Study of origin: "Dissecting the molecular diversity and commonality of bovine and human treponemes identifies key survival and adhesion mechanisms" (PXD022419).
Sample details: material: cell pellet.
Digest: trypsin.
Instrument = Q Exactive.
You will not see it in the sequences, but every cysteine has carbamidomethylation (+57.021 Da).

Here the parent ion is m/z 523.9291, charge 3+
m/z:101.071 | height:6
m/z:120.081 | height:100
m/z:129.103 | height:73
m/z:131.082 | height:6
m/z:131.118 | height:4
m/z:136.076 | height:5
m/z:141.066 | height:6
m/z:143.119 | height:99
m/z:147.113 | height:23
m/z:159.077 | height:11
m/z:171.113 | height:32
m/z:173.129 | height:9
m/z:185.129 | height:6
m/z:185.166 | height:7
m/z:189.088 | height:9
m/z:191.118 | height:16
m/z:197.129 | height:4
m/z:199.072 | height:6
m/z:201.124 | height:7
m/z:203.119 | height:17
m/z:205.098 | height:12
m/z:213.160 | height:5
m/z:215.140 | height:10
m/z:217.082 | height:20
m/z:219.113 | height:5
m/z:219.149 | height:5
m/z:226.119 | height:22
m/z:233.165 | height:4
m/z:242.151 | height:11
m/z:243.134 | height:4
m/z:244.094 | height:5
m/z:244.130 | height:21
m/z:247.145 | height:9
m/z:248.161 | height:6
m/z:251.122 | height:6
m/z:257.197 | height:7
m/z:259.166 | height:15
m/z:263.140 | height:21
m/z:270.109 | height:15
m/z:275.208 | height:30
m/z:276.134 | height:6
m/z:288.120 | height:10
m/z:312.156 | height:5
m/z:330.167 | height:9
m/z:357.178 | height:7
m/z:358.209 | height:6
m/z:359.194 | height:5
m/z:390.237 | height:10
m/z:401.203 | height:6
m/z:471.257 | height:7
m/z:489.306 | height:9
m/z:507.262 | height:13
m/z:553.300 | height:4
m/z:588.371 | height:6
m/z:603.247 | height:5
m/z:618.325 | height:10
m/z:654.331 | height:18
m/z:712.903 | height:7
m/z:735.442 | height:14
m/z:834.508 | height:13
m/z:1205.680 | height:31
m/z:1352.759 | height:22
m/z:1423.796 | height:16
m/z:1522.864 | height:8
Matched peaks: 101.071 Q immonium; 120.081 F immonium; 129.103 y1-H2O; 147.113 y1; 242.151 b2; 248.161 y2; 357.178 b3; 358.209 y3-H2O; 359.194 y3-NH3; 507.262 y4; 603.247 b5; 654.331 y5
Putative peptide: LQDMDISIFMQTK (secure)
PTMs: none; Formula: C68H112N16O22S2; Precursor mass error: +4.8 ppm; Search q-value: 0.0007; Order not shown by the fragments: L1-Q2, M4-D5, I6-I8, M10-Q11
Another precursor seems to contribute: GLASELVAFGADKVFVVDKK [z=4] - 171.113 b2; 275.208 y2; 390.237 y3; 489.306 y4; 588.371 y5; 735.442 y6; 834.508 y7; 1352.759 y12; 1423.796 y13; 1522.864 y14